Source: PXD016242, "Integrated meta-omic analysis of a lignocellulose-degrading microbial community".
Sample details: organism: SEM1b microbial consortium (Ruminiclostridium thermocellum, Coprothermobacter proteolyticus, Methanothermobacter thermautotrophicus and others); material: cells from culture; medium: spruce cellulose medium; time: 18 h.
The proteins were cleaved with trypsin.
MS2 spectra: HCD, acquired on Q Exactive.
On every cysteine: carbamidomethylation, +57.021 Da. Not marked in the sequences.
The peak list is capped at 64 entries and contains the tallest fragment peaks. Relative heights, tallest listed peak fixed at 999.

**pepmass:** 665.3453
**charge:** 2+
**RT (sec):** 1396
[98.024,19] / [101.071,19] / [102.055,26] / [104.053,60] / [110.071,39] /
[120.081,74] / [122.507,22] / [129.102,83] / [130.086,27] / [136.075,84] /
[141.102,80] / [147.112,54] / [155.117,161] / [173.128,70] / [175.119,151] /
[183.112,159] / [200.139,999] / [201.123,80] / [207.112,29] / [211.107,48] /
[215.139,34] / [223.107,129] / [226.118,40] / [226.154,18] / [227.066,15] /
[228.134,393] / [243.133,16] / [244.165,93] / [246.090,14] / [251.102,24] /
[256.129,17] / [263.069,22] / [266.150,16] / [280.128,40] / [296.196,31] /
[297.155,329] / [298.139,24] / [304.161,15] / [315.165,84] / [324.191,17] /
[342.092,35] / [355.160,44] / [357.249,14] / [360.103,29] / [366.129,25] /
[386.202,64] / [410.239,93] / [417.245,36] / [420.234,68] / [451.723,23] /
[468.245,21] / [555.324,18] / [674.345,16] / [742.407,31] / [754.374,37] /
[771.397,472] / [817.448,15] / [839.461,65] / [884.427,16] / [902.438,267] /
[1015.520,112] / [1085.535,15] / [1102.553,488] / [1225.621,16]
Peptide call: NISIMPQELER
Est. probability: 99%
PTMs: none
Molecular formula: C56H96N16O19S
Monoisotopic mass: 1328.6758 Da
Mass error: +0.2 ppm
Matched intensity: 75%
Backbone bonds with an ion: 8 of 10
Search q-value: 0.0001
Residues the ladder does not order: N1-I2, Q7-E8
Ion assignments: a2 = 200.139, y9 = 1102.553, y6 = 771.397, b2 = 228.134, b3-H2O = 297.155, y7 = 902.438, internal-IS-H2O = 183.112, y1 = 175.119, y8 = 1015.520, b4-H2O = 410.239, b3 = 315.165, internal-IS = 201.123, internal-IS-CO = 173.128, y6(2+) = 386.202, imm(M) = 104.053, b2-NH3 = 211.107, internal-PQE = 355.160, internal-PQ = 226.118, y6-NH3 = 754.374, y3 = 417.245, internal-EL-CO = 215.139, imm(E) = 102.055, b3-NH3 = 298.139, y7(2+) = 451.723, internal-PQEL = 468.245, imm(Q) = 101.071, y7-H2O = 884.427, internal-EL = 243.133, y5 = 674.345, y2 = 304.161, y9-NH3 = 1085.535